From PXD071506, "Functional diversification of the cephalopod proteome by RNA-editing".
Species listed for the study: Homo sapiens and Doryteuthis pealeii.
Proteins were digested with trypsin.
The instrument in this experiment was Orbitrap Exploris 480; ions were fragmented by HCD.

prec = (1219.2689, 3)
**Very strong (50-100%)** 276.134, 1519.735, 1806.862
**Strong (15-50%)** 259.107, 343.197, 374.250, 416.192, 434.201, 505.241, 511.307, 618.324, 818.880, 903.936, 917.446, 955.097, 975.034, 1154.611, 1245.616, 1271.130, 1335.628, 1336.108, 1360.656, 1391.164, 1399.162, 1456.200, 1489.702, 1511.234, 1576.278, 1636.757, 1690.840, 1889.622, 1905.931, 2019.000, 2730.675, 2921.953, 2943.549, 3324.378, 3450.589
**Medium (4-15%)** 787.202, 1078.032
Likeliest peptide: FQSAAIGALQEASEAYLVGLFEDTNLC[+119.0041]AIHAKR
P(correct): 0.40
What each peak is: b2-17 = 259.11 | b2 = 276.13 | int SAAI = 343.20 | y3 = 374.25 | b4-18 = 416.19 | b4 = 434.20 | b5 = 505.24 | y4 = 511.31 | b6 = 618.32 | y13^2+ = 818.88 | y15^2+ = 903.94 | y7 = 917.45 | y10 = 1245.62 | y11 = 1360.66 | y24^2+ = 1399.16 | y12 = 1489.70 | y27-17^2+ = 1511.23 | y27^2+ = 1519.74 | y28^2+ = 1576.28 | y13 = 1636.76 | y31^2+ = 1690.84 | y15 = 1806.86 | y16 = 1905.93 | y17 = 2019.00